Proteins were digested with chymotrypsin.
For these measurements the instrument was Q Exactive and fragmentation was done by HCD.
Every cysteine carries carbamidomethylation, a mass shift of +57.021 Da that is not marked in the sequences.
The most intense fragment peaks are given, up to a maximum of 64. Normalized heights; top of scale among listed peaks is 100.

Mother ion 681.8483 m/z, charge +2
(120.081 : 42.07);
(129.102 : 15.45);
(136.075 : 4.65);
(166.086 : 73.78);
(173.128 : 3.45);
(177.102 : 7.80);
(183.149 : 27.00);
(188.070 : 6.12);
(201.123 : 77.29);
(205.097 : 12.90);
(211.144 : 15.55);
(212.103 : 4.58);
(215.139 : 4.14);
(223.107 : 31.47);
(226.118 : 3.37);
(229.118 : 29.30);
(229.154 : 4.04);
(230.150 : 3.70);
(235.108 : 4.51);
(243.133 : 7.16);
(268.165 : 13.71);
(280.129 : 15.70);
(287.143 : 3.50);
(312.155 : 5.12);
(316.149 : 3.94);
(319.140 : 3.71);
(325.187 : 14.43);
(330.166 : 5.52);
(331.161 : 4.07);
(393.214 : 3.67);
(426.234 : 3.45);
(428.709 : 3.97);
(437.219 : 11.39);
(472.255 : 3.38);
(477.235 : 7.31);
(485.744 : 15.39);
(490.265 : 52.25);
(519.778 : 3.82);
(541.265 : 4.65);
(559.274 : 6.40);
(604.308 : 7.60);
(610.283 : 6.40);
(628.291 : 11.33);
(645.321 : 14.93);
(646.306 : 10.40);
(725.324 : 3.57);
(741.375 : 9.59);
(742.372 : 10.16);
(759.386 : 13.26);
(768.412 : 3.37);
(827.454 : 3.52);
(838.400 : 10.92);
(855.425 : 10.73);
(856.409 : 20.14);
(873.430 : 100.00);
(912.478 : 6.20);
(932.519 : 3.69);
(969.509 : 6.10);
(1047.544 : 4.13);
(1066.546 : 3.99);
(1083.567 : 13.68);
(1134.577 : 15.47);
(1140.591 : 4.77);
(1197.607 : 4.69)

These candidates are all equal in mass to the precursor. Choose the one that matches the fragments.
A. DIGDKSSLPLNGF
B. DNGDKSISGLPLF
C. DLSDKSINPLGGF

Candidate C, DLSDKSINPLGGF. Counting the matched b and y ions gives 6 for A, 2 for B and 20 for C.

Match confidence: 99%
Fragment matches: 873.430 -> b8 | 201.123 -> a2 | 166.086 -> y1 | 490.265 -> y5 | 120.081 -> imm(F) | 223.107 -> y2 | 229.118 -> b2 | 183.149 -> int. PL-CO | 856.409 -> b8-NH3 | 280.129 -> y3 | 211.144 -> int. PL | 1134.577 -> y11 | 485.744 -> b9²⁺ | 325.187 -> int. INP | 268.165 -> int. PLG | 1083.567 -> b10 | 759.386 -> b7 | 205.097 -> y2-H2O | 437.219 -> b8²⁺ | 628.291 -> b6-H2O | 855.425 -> b8-H2O | 646.306 -> b6 | 741.375 -> b7-H2O | 604.308 -> y6 | 477.235 -> b9-NH3²⁺ | 559.274 -> b5 | 1140.591 -> b11 | 1197.607 -> b12 | 541.265 -> b5-H2O | 212.103 -> int. NP | 1047.544 -> y10 | 331.161 -> int. SDK | 1066.546 -> b10-NH3 | 428.709 -> b8-NH3²⁺ | 316.149 -> b3 | 932.519 -> y9 | 393.214 -> y4